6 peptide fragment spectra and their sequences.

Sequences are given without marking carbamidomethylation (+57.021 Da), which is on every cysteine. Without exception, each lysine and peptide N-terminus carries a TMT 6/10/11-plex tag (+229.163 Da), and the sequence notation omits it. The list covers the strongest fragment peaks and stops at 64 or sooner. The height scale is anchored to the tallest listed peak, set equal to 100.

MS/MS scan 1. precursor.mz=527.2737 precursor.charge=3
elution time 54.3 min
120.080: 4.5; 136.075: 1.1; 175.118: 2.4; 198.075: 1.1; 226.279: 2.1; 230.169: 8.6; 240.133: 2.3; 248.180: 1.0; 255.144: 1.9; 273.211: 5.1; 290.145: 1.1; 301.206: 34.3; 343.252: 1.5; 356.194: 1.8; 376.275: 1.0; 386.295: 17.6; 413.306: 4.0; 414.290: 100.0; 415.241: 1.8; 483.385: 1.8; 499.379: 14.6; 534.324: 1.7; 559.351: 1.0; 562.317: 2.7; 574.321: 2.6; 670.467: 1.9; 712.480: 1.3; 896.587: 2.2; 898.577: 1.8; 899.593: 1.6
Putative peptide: ANFLQNMIEDR
Match probability: 90%
Formula: C65[13C]4H111N18[15N]O21S
Protein: Protein transport protein Sec24A (SEC24A, O95486)
Species: Homo sapiens
Order not shown by the fragments: N2-F3, L4-E9
Fragment annotation:
120.080: 4.5 imm(F); 136.075: 1.1 ?; 175.118: 2.4 y1; 198.075: 1.1 ?; 226.279: 2.1 ?; 230.169: 8.6 intact tag; 240.133: 2.3 ?; 248.180: 1.0 ?; 255.144: 1.9 ?; 273.211: 5.1 a1; 290.145: 1.1 y2; 301.206: 34.3 b1; 343.252: 1.5 ?; 356.194: 1.8 int LQN; 376.275: 1.0 ?; 386.295: 17.6 ?; 413.306: 4.0 ?; 414.290: 100.0 ?; 415.241: 1.8 ?; 483.385: 1.8 ?; 499.379: 14.6 ?; 534.324: 1.7 a3; 559.351: 1.0 ?; 562.317: 2.7 b3; 574.321: 2.6 ?; 670.467: 1.9 ?; 712.480: 1.3 ?; 896.587: 2.2 ?; 898.577: 1.8 ?; 899.593: 1.6 ?

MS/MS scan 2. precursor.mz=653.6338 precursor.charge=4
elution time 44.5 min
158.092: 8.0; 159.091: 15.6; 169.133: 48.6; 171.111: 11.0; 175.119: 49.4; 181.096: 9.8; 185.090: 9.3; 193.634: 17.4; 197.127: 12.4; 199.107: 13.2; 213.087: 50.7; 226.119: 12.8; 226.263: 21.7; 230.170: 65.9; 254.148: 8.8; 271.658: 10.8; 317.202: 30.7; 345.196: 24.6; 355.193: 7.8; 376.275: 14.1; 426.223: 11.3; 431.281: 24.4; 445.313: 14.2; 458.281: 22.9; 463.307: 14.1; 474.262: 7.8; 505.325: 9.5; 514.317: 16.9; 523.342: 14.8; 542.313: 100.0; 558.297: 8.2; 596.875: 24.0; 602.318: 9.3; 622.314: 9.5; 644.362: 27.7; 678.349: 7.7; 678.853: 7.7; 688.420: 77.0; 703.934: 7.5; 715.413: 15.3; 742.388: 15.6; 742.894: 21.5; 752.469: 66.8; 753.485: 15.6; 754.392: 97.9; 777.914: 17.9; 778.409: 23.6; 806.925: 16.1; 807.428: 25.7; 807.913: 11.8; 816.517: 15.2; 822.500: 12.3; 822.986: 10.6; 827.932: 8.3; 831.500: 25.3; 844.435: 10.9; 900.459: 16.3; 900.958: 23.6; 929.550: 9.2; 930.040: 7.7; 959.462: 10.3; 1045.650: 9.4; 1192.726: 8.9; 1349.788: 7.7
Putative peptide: SPQPDPVGTPTIFKPQSK
Match probability: 99%
Formula: C111[13C]12H198N25[15N]3O33
Protein: Proliferation marker protein Ki-67 (MKI67, P46013)
Species: Homo sapiens
Order not shown by the fragments: P2-Q3, P4-D5, P6-V7, G8-T9, T11-I12, P15-Q16
Fragment annotation:
158.092: 8.0 ?; 159.091: 15.6 ?; 169.133: 48.6 ?; 171.111: 11.0 ?; 175.119: 49.4 ?; 181.096: 9.8 ?; 185.090: 9.3 ?; 193.634: 17.4 ?; 197.127: 12.4 ?; 199.107: 13.2 ?; 213.087: 50.7 ?; 226.119: 12.8 ?; 226.263: 21.7 ?; 230.170: 65.9 intact tag; 254.148: 8.8 int PVG; 271.658: 10.8 ?; 317.202: 30.7 b1; 345.196: 24.6 ?; 355.193: 7.8 ?; 376.275: 14.1 y1; 426.223: 11.3 ?; 431.281: 24.4 ?; 445.313: 14.2 ?; 458.281: 22.9 ?; 463.307: 14.1 y2; 474.262: 7.8 ?; 505.325: 9.5 ?; 514.317: 16.9 a3; 523.342: 14.8 y5²⁺; 542.313: 100.0 b3; 558.297: 8.2 ?; 596.875: 24.0 y6²⁺; 602.318: 9.3 ?; 622.314: 9.5 ?; 644.362: 27.7 ?; 678.349: 7.7 ?; 678.853: 7.7 ?; 688.420: 77.0 y4; 703.934: 7.5 y8²⁺; 715.413: 15.3 ?; 742.388: 15.6 ?; 742.894: 21.5 ?; 752.469: 66.8 y9²⁺; 753.485: 15.6 ?; 754.392: 97.9 b5; 777.914: 17.9 ?; 778.409: 23.6 ?; 806.925: 16.1 ?; 807.428: 25.7 ?; 807.913: 11.8 ?; 816.517: 15.2 int PTIFK; 822.500: 12.3 y11-H2O²⁺; 822.986: 10.6 y11-NH3²⁺; 827.932: 8.3 ?; 831.500: 25.3 y11²⁺; 844.435: 10.9 ?; 900.459: 16.3 ?; 900.958: 23.6 ?; 929.550: 9.2 ?; 930.040: 7.7 ?; 959.462: 10.3 ?; 1045.650: 9.4 ?; 1192.726: 8.9 ?; 1349.788: 7.7 ?

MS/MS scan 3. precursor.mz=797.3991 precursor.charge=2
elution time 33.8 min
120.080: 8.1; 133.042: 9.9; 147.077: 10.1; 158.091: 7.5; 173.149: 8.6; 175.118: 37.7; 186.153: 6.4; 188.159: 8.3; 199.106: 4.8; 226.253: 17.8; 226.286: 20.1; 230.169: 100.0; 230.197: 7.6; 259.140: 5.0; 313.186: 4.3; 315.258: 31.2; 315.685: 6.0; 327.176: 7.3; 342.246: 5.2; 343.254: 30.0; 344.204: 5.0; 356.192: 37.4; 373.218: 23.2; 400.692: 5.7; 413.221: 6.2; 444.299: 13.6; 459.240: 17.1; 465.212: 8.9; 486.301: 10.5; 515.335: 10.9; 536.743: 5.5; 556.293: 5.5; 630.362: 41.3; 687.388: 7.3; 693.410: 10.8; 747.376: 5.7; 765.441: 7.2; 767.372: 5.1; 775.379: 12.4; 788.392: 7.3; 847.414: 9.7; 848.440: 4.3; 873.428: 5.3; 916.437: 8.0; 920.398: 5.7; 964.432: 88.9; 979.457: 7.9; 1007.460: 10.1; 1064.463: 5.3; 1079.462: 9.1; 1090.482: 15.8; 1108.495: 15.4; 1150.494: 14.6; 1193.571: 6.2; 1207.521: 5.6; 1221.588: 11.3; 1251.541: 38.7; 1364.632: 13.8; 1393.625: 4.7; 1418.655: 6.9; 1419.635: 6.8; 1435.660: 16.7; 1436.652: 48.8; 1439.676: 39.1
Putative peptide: LTADGCCTLPTR
Match probability: 99%
Formula: C62[13C]4H113N18[15N]O22S2
Protein: Cysteine-rich motor neuron 1 protein (CRIM1, Q9NZV1)
Species: Homo sapiens
Order not shown by the fragments: P10-T11
Fragment annotation:
120.080: 8.1 ?; 133.042: 9.9 imm(C(cam)); 147.077: 10.1 ?; 158.091: 7.5 y1-NH3; 173.149: 8.6 ?; 175.118: 37.7 y1; 186.153: 6.4 ?; 188.159: 8.3 ?; 199.106: 4.8 int PT; 226.253: 17.8 ?; 226.286: 20.1 ?; 230.169: 100.0 intact tag; 230.197: 7.6 ?; 259.140: 5.0 y2-NH3; 313.186: 4.3 ?; 315.258: 31.2 a1; 315.685: 6.0 ?; 327.176: 7.3 ?; 342.246: 5.2 ?; 343.254: 30.0 b1; 344.204: 5.0 ?; 356.192: 37.4 y3-NH3; 373.218: 23.2 y3; 400.692: 5.7 ?; 413.221: 6.2 ?; 444.299: 13.6 b2; 459.240: 17.1 ?; 465.212: 8.9 ?; 486.301: 10.5 y4; 515.335: 10.9 b3; 536.743: 5.5 ?; 556.293: 5.5 ?; 630.362: 41.3 b4; 687.388: 7.3 b5; 693.410: 10.8 ?; 747.376: 5.7 y6; 765.441: 7.2 ?; 767.372: 5.1 ?; 775.379: 12.4 ?; 788.392: 7.3 p-H2O²⁺; 847.414: 9.7 b6; 848.440: 4.3 ?; 873.428: 5.3 ?; 916.437: 8.0 ?; 920.398: 5.7 ?; 964.432: 88.9 y8; 979.457: 7.9 ?; 1007.460: 10.1 b7; 1064.463: 5.3 ?; 1079.462: 9.1 y9; 1090.482: 15.8 b8-H2O; 1108.495: 15.4 b8; 1150.494: 14.6 y10; 1193.571: 6.2 ?; 1207.521: 5.6 ?; 1221.588: 11.3 b9; 1251.541: 38.7 y11; 1364.632: 13.8 ?; 1393.625: 4.7 ?; 1418.655: 6.9 ?; 1419.635: 6.8 ?; 1435.660: 16.7 ?; 1436.652: 48.8 ?; 1439.676: 39.1 ?

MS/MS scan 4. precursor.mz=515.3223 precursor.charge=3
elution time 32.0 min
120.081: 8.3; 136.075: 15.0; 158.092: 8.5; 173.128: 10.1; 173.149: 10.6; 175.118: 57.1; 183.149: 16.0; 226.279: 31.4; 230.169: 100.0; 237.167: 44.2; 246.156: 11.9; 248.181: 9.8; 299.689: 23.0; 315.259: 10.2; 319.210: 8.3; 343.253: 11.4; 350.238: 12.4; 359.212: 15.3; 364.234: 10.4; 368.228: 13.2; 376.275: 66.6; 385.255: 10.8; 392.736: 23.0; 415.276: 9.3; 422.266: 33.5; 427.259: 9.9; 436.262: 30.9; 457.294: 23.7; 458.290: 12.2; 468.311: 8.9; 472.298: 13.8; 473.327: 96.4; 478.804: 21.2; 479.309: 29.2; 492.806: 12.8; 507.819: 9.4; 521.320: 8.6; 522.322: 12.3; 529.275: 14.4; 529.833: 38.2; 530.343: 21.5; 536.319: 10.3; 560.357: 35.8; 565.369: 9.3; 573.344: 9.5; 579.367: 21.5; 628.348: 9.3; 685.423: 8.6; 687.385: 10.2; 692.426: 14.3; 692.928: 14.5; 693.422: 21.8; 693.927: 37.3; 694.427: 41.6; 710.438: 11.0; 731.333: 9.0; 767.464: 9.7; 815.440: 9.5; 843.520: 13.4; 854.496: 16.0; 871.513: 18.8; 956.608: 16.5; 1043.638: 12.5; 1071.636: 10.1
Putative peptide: RVIEGSLSPK
Match probability: 98%
Formula: C63[13C]8H124N16[15N]2O19
Protein: SURP and G-patch domain-containing protein 2 (SUGP2, Q8IX01)
Species: Homo sapiens
Order not shown by the fragments: R1-E4, G5-S6
Fragment annotation:
120.081: 8.3 ?; 136.075: 15.0 ?; 158.092: 8.5 ?; 173.128: 10.1 ?; 173.149: 10.6 ?; 175.118: 57.1 ?; 183.149: 16.0 ?; 226.279: 31.4 ?; 230.169: 100.0 intact tag; 237.167: 44.2 y2²⁺; 246.156: 11.9 ?; 248.181: 9.8 ?; 299.689: 23.0 ?; 315.259: 10.2 ?; 319.210: 8.3 ?; 343.253: 11.4 ?; 350.238: 12.4 ?; 359.212: 15.3 ?; 364.234: 10.4 b4²⁺; 368.228: 13.2 ?; 376.275: 66.6 y1; 385.255: 10.8 ?; 392.736: 23.0 ?; 415.276: 9.3 ?; 422.266: 33.5 ?; 427.259: 9.9 b6-H2O²⁺; 436.262: 30.9 b6²⁺; 457.294: 23.7 ?; 458.290: 12.2 ?; 468.311: 8.9 b2-NH3; 472.298: 13.8 ?; 473.327: 96.4 y2; 478.804: 21.2 ?; 479.309: 29.2 ?; 492.806: 12.8 b7²⁺; 507.819: 9.4 ?; 521.320: 8.6 ?; 522.322: 12.3 ?; 529.275: 14.4 ?; 529.833: 38.2 ?; 530.343: 21.5 ?; 536.319: 10.3 b8²⁺; 560.357: 35.8 y3; 565.369: 9.3 ?; 573.344: 9.5 ?; 579.367: 21.5 ?; 628.348: 9.3 ?; 685.423: 8.6 ?; 687.385: 10.2 ?; 692.426: 14.3 ?; 692.928: 14.5 ?; 693.422: 21.8 ?; 693.927: 37.3 ?; 694.427: 41.6 ?; 710.438: 11.0 b4-NH3; 731.333: 9.0 ?; 767.464: 9.7 b5-NH3; 815.440: 9.5 ?; 843.520: 13.4 a6; 854.496: 16.0 b6-NH3; 871.513: 18.8 b6; 956.608: 16.5 ?; 1043.638: 12.5 a8; 1071.636: 10.1 b8

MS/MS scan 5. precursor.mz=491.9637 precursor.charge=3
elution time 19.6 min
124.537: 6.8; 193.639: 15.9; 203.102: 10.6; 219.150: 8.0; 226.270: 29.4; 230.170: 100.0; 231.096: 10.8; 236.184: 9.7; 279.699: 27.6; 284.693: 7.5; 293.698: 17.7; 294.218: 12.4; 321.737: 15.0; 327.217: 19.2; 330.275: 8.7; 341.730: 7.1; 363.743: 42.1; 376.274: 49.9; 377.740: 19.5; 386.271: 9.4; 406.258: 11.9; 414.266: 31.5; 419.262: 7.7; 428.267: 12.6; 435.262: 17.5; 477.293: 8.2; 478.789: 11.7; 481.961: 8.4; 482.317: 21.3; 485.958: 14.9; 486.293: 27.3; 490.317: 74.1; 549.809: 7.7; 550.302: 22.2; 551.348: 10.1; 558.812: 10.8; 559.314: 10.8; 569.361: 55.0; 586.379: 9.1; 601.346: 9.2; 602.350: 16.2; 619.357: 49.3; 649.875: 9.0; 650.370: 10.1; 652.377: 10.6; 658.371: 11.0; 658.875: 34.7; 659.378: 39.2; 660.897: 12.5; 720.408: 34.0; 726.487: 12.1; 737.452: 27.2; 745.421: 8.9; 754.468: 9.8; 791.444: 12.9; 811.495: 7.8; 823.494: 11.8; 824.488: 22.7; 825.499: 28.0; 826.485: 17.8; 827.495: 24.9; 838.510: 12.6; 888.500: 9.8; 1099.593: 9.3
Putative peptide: RLSPATENK
Match probability: 99%
Formula: C58[13C]8H114N16[15N]2O19
Protein: Nuclear pore complex protein Nup93 (NUP93, Q8N1F7)
Species: Homo sapiens
Order not shown by the fragments: L2-S3
Fragment annotation:
124.537: 6.8 ?; 193.639: 15.9 b1²⁺; 203.102: 10.6 ?; 219.150: 8.0 ?; 226.270: 29.4 ?; 230.170: 100.0 intact tag; 231.096: 10.8 ?; 236.184: 9.7 ?; 279.699: 27.6 ?; 284.693: 7.5 b3-H2O²⁺; 293.698: 17.7 b3²⁺; 294.218: 12.4 ?; 321.737: 15.0 ?; 327.217: 19.2 ?; 330.275: 8.7 ?; 341.730: 7.1 ?; 363.743: 42.1 ?; 376.274: 49.9 y1; 377.740: 19.5 b5²⁺; 386.271: 9.4 b1; 406.258: 11.9 ?; 414.266: 31.5 ?; 419.262: 7.7 b6-H2O²⁺; 428.267: 12.6 b6²⁺; 435.262: 17.5 ?; 477.293: 8.2 ?; 478.789: 11.7 ?; 481.961: 8.4 ?; 482.317: 21.3 ?; 485.958: 14.9 p-H2O³⁺; 486.293: 27.3 p-NH3³⁺; 490.317: 74.1 y2; 549.809: 7.7 b8²⁺; 550.302: 22.2 ?; 551.348: 10.1 ?; 558.812: 10.8 ?; 559.314: 10.8 ?; 569.361: 55.0 b3-NH3; 586.379: 9.1 b3; 601.346: 9.2 y3-H2O; 602.350: 16.2 ?; 619.357: 49.3 y3; 649.875: 9.0 ?; 650.370: 10.1 ?; 652.377: 10.6 ?; 658.371: 11.0 ?; 658.875: 34.7 ?; 659.378: 39.2 ?; 660.897: 12.5 ?; 720.408: 34.0 y4; 726.487: 12.1 ?; 737.452: 27.2 b5-NH3; 745.421: 8.9 ?; 754.468: 9.8 b5; 791.444: 12.9 y5; 811.495: 7.8 ?; 823.494: 11.8 ?; 824.488: 22.7 ?; 825.499: 28.0 ?; 826.485: 17.8 ?; 827.495: 24.9 ?; 838.510: 12.6 b6-NH3; 888.500: 9.8 y6; 1099.593: 9.3 ?

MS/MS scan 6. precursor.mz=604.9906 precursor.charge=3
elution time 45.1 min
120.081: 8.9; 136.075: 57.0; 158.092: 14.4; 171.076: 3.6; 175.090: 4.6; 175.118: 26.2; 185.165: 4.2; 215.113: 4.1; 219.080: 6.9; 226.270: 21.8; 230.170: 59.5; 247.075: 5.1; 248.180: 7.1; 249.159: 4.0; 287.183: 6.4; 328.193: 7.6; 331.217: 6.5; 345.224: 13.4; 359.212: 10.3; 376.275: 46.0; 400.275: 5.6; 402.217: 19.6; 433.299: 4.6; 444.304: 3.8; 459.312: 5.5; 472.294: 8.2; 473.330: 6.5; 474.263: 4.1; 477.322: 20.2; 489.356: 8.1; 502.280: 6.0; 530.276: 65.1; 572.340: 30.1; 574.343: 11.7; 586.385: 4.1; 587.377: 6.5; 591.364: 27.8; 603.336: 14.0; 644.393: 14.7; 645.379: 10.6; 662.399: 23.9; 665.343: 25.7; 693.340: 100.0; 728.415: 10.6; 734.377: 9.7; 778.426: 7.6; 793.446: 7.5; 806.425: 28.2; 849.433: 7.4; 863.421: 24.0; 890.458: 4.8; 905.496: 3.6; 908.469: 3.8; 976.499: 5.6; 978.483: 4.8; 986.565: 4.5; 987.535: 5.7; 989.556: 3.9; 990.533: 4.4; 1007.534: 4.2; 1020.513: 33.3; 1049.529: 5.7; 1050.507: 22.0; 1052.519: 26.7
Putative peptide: GDQYIVDMANTK
Match probability: 99%
Formula: C73[13C]8H131N17[15N]2O25S
Protein: WD repeat-containing protein 70 (WDR70, Q9NW82)
Species: Homo sapiens
Order not shown by the fragments: G1-D2
Fragment annotation:
120.081: 8.9 ?; 136.075: 57.0 imm(Y); 158.092: 14.4 ?; 171.076: 3.6 ?; 175.090: 4.6 ?; 175.118: 26.2 ?; 185.165: 4.2 ?; 215.113: 4.1 ?; 219.080: 6.9 int DM-CO; 226.270: 21.8 ?; 230.170: 59.5 intact tag; 247.075: 5.1 int DM; 248.180: 7.1 ?; 249.159: 4.0 ?; 287.183: 6.4 y3-H2O²⁺; 328.193: 7.6 ?; 331.217: 6.5 ?; 345.224: 13.4 ?; 359.212: 10.3 ?; 376.275: 46.0 y1; 400.275: 5.6 ?; 402.217: 19.6 b2; 433.299: 4.6 ?; 444.304: 3.8 ?; 459.312: 5.5 y2-H2O; 472.294: 8.2 ?; 473.330: 6.5 ?; 474.263: 4.1 ?; 477.322: 20.2 y2; 489.356: 8.1 ?; 502.280: 6.0 a3; 530.276: 65.1 b3; 572.340: 30.1 ?; 574.343: 11.7 y3-NH3; 586.385: 4.1 ?; 587.377: 6.5 ?; 591.364: 27.8 y3; 603.336: 14.0 ?; 644.393: 14.7 y4-H2O; 645.379: 10.6 y4-NH3; 662.399: 23.9 y4; 665.343: 25.7 a4; 693.340: 100.0 b4; 728.415: 10.6 ?; 734.377: 9.7 ?; 778.426: 7.6 a5; 793.446: 7.5 y5; 806.425: 28.2 b5; 849.433: 7.4 ?; 863.421: 24.0 ?; 890.458: 4.8 y6-H2O; 905.496: 3.6 b6; 908.469: 3.8 y6; 976.499: 5.6 ?; 978.483: 4.8 ?; 986.565: 4.5 ?; 987.535: 5.7 ?; 989.556: 3.9 ?; 990.533: 4.4 ?; 1007.534: 4.2 y7; 1020.513: 33.3 b7; 1049.529: 5.7 ?; 1050.507: 22.0 ?; 1052.519: 26.7 ?

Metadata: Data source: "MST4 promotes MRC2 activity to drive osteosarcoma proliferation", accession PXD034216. Species sampled: Homo sapiens. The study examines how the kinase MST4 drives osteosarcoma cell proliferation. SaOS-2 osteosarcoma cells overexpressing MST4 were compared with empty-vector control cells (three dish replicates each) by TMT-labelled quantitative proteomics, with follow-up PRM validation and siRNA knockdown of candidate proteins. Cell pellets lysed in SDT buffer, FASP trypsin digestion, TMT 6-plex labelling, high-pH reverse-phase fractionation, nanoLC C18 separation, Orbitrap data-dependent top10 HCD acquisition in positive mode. Conditions of this sample: strain: SaOS-2; material: osteosarcoma cells; tmt mix: MST4 overexpression and empty vector control, three replicates each. Proteolysis was carried out with trypsin. Acquired on Orbitrap Fusion with HCD.